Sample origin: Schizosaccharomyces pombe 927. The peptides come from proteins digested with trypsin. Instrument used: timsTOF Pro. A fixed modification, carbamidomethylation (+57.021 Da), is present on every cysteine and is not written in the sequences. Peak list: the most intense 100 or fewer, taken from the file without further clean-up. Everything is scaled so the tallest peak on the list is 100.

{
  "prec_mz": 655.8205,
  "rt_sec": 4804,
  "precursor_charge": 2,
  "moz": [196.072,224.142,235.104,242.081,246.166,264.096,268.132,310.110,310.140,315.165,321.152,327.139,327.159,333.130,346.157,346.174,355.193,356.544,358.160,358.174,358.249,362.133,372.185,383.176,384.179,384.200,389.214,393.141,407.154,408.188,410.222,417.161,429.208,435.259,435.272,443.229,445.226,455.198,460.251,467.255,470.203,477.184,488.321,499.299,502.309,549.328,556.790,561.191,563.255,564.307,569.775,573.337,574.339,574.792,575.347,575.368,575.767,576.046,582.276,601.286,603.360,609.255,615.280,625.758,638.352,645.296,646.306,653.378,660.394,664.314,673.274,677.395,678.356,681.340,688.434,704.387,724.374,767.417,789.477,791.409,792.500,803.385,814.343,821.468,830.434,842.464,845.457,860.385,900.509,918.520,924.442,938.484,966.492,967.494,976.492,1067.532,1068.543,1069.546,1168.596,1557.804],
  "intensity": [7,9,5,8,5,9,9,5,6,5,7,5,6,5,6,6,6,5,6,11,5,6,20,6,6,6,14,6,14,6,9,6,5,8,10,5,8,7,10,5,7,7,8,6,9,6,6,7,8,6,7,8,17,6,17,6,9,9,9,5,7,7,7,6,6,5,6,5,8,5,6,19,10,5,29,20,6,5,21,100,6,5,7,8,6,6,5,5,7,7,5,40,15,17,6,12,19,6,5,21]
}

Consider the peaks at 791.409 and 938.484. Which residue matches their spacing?
Observed 147.075, residue mass 147.068, matched to phenylalanine (F).

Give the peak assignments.
y3 +NQK = 389.21, y4 +A = 460.25, y5 +L = 573.34, y6 +M = 704.39, y7 +S = 791.41, y8 +F = 938.48, y3-NH3 = 372.19, y4-NH3 = 443.23, y10-H2O 2+ = 574.79, b3-H2O = 242.08

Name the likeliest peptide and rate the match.
GSDIFSMLANQK
Certainty: high
Not ruled out: none

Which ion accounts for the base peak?
The annotation at m/z 791.409 is y7, which stands for the last 7 residues (SMLANQK), charge 1+.

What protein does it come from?
Large ribosomal subunit protein uL22m (mrpl22, O74464), residues 62 to 73.

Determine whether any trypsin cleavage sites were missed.
Count: 0.